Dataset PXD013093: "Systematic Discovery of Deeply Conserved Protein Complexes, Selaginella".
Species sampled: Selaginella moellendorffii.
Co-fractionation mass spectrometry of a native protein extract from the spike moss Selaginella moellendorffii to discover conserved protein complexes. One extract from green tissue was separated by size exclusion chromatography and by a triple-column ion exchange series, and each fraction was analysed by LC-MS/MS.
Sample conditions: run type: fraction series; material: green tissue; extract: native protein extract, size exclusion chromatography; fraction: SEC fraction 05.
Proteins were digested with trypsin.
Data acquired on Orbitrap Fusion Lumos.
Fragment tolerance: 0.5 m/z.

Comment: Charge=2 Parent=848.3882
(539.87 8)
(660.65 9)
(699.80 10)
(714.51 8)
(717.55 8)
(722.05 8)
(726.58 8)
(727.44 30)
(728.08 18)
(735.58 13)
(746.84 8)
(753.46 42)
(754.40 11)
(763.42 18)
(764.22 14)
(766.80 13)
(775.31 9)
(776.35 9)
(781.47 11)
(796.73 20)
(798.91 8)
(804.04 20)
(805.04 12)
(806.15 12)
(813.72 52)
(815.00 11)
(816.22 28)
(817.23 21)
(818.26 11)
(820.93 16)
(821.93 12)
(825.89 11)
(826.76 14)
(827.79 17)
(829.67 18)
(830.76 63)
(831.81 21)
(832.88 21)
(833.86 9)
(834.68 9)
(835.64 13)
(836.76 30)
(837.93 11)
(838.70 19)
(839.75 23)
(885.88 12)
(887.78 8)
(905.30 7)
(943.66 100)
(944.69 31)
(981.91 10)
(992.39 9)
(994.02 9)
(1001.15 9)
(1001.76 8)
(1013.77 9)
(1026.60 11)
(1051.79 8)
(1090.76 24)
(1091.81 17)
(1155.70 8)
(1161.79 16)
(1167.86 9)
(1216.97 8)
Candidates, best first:
1) LEYEAM(+15.99)PEWQLDR (very likely)
Modifications: oxidation on M6
Calculated monoisotopic mass: 1694.7610 Da
Error: +0.5 ppm
Intensity explained: 25%
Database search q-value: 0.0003
Neutral mass: 1694.762 Da
Labelled peaks:
717.55 y5
753.46 b6
754.40 b6 isotope
839.75 p-H2O 2+
943.66 y7
944.69 y7 isotope
1090.76 y8
1091.81 y8 isotope
1161.79 y9